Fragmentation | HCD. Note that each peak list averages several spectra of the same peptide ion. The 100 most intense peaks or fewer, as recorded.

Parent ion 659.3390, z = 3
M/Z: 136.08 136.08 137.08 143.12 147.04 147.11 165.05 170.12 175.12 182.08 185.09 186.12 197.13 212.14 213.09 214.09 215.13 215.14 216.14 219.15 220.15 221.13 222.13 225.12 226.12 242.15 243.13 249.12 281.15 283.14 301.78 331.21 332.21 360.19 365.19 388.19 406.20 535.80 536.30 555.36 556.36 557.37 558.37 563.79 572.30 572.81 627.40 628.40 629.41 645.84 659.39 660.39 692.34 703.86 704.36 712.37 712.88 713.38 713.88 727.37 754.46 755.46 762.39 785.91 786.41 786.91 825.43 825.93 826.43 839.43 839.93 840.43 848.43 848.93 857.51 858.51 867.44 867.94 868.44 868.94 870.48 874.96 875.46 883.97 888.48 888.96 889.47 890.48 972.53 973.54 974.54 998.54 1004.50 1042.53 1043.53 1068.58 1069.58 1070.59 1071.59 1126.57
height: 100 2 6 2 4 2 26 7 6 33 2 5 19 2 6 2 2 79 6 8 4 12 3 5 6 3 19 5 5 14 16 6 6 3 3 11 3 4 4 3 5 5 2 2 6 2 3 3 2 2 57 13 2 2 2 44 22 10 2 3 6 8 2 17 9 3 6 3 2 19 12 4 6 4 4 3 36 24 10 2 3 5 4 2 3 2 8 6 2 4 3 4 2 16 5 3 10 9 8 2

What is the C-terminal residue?
Residue: tyrosine (Y).

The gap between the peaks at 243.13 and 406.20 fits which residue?
The separation is 163.07, consistent with tyrosine (Y) at residue mass 163.06.

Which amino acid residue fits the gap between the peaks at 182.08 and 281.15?
The spacing comes out at 99.07. That corresponds to valine (V), residue mass 99.07.

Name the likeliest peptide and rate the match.
EIYFPQRPPRPQGEVY
Probability correct: 0.99

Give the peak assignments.
136.08 = imm Y, 215.14 = a2, 712.37 = y12(2+), 867.44 = y14(2+), 182.08 = y1, 867.94 = y14(2+) 13C, 712.88 = y12(2+) 13C, 243.13 = b2, 839.43 = b14-H2O(2+), 785.91 = y13(2+), 1042.53 = y9, 283.14 = int(PQG), 839.93 = b14-H2O(2+) 13C, 388.19 = b3-H2O, 868.44 = y14(2+) 13C2, 713.38 = y12(2+) 13C2, 786.41 = y13(2+) 13C, 216.14 = a2 13C, 137.08 = imm Y 13C, 848.43 = y7, 226.12 = int(PQ), 1043.53 = y9 13C, 225.12 = b2-H2O, 281.15 = y2, 536.30 = int(PRPQG), 840.43 = b14-H2O(2+) 13C2, 406.20 = b3, 786.91 = y13(2+) 13C2, 703.86 = y12-NH3(2+), 868.94 = y14(2+) 13C3, 888.96 = b15-H2O(2+), 713.88 = y12(2+) 13C3, 704.36 = y12-NH3(2+) 13C

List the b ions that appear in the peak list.
b2 and b3.